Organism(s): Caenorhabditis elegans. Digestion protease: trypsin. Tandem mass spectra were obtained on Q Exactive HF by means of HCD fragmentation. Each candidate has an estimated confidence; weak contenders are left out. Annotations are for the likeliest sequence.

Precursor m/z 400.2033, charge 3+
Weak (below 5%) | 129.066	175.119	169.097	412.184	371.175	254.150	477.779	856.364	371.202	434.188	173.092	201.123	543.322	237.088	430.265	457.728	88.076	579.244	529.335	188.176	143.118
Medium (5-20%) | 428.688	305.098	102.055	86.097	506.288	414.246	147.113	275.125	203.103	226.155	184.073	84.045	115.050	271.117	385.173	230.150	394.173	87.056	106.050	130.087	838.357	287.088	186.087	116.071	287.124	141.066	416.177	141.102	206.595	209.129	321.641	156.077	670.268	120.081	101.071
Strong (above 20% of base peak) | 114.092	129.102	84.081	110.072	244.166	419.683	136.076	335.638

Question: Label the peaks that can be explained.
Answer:
  84.045 Imm-E-H2O
  84.081 Imm-K-NH3
  102.055 Imm-E
  110.072 Imm-H
  129.102 y1-H2O+
  130.087 y1-NH3+
  147.113 y1+
  206.595 b3++
  226.155 y2-H2O+
  244.166 y2+
  271.117 b4++
  275.125 b2+
  335.638 b5++
  385.173 b6++
  394.173 b3-H2O+
  412.184 b3+
  419.683 b7-H2O++
  428.688 b7++
  430.265 y4+
  529.335 y5+
  670.268 b5+
  838.357 b7-H2O+
  856.364 b7+

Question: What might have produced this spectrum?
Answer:
#1 HHHEEVSVPK - firm, 99%

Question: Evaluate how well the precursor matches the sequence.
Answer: Taking 400.2036 as the calculated m/z, the error equals -0.8 ppm.

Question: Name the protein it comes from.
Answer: Na(+)/H(+) exchange regulatory cofactor-like protein nrfl-1 (nrfl-1, G5EDM4), residues 257 to 266.

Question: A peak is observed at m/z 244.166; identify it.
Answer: Peak m/z 244.166 -> y2+: the last 2 residues (PK), charge 1+.

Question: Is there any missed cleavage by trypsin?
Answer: Zero missed sites.